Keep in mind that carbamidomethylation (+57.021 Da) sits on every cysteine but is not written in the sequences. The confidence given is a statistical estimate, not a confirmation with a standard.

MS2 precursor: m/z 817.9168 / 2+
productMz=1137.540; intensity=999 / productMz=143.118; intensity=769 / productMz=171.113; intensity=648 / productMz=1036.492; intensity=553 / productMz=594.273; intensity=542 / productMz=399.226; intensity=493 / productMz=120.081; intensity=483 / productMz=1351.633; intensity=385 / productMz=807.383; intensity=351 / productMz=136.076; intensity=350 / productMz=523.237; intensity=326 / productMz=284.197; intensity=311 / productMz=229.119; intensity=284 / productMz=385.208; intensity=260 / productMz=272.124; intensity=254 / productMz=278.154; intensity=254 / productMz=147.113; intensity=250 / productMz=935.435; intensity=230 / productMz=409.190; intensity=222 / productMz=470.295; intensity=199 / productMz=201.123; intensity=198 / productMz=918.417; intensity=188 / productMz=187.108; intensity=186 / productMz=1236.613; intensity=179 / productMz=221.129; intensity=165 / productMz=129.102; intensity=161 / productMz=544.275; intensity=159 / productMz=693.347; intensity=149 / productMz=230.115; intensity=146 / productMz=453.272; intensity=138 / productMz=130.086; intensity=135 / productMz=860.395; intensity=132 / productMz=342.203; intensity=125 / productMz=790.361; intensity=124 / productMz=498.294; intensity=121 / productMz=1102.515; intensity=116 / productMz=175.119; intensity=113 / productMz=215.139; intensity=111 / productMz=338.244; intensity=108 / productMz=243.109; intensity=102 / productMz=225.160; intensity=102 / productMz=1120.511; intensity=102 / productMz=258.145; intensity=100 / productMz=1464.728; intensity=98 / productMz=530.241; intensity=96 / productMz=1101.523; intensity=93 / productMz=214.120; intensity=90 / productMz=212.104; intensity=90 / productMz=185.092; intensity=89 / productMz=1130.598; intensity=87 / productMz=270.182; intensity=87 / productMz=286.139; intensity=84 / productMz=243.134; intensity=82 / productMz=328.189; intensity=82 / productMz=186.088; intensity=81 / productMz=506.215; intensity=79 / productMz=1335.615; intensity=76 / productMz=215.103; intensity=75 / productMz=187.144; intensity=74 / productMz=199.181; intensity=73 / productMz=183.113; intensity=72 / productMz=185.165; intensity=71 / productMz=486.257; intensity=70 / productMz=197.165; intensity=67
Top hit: GLLDVTTQNVANMMK [99%]
Mass error: +1.4 ppm
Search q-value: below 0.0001
Observed mass: 1633.819 Da
Fragment annotation:
y10 1137.540
a2 143.118
b2 171.113
y9 1036.492
y5 594.273
b4 399.226
y12 1351.633
y7 807.383
y4 523.237
b3 284.197
internal LD 229.119
y2 278.154
y1 147.113
y8 935.435
y3 409.190
a5 470.295
internal VT 201.123
y8-NH3 918.417
internal DV-CO 187.108
y11 1236.613
y1-H2O 129.102
y6 693.347
internal TQ 230.115
y1-NH3 130.086
internal LLD 342.203
y7-NH3 790.361
b5 498.294
internal QN 243.109
y10-NH3 1120.511
y13 1464.728
internal NV 214.120
internal TQ-H2O 212.104
internal LDV 328.189
internal AN 186.088
y4-NH3 506.215
internal DV 215.103
internal VT-H2O 183.113

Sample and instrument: Proteins were cut into peptides with trypsin. The spectra were recorded with HCD fragmentation.